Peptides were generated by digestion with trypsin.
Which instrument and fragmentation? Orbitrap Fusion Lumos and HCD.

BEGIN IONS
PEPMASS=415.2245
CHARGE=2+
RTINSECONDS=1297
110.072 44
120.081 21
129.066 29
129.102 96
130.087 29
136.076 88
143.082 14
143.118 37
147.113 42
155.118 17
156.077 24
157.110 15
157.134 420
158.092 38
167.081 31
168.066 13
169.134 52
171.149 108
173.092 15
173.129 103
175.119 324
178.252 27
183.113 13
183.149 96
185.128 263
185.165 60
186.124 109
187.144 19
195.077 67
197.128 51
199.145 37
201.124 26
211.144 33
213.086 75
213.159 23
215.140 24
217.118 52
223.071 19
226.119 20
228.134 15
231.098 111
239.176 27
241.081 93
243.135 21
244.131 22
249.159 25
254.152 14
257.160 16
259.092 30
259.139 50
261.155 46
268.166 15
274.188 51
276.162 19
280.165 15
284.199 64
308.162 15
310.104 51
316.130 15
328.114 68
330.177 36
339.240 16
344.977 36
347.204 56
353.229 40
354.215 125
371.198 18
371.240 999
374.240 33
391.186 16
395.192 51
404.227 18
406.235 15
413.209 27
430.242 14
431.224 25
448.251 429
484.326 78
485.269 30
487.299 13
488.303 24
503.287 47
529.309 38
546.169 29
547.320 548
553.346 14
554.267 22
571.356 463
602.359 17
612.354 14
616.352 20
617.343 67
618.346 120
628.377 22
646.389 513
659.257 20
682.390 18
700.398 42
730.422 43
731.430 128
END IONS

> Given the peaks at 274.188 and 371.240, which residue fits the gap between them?
The gap comes to 97.052. The residue that fits is proline (P), residue mass 97.053.

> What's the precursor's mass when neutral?
828.434 Da, i.e. (m/z − 1.00728) × 2.

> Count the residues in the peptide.
Length: 7 residues.

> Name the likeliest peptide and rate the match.
EESLPVR
Confidence: very high, 99%

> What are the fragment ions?
m/z 157.11: y_1-H2O
m/z 158.09: y_1-NH3
m/z 175.12: y_1
m/z 231.10: a_2
m/z 241.08: b_2-H2O
m/z 257.16: y_2-NH3
m/z 259.09: b_2
m/z 274.19: y_2
m/z 328.11: b_3-H2O
m/z 353.23: y_3-H2O
m/z 354.22: y_3-NH3
m/z 371.24: y_3
m/z 484.33: y_4
m/z 553.35: y_5-H2O
m/z 571.36: y_5
m/z 682.39: y_6-H2O
m/z 700.40: y_6

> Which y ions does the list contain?
y1, y2, y3, y4, y5 and y6.

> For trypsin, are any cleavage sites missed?
None present.

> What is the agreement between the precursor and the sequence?
Since the calculated m/z is 415.2243, the error works out to +0.4 ppm.

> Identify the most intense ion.
The ion at m/z 371.240 is y_3, corresponding to the last 3 residues (PVR), charge 1+.